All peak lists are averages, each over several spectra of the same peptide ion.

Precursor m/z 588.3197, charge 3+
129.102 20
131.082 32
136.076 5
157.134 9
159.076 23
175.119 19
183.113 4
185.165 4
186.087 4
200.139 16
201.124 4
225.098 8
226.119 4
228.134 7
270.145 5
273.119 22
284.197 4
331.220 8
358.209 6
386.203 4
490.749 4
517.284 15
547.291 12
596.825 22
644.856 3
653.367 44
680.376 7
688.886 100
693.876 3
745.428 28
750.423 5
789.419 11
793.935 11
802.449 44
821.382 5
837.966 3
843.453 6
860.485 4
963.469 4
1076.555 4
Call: SANIALVLYK[+58.0055]DGERR, 90%
Modifications: carboxymethylation on K10 | Formula: C76H127N23O25 | Share of listed intensity explained: 31% | Protein: Large ribosomal subunit protein uL2 (rplB, P60422) | Species: Escherichia coli | Order not fixed by the main ion series: S1-A2, A5-D11, G12-E13
Peaks accounted for: y1 175.119; y2 331.220; y4 517.284; b2 159.076; b3 273.119; b4 386.203; y7-H2O 963.469; y8-H2O 1076.555; y10-H2O++ 644.856; y11-H2O++ 680.376; y13-H2O++ 793.935; a2 131.082; a4 358.209; int. ALV 284.197; Imm-Y 136.076

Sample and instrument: Organism: Escherichia coli. Dissociation method: HCD.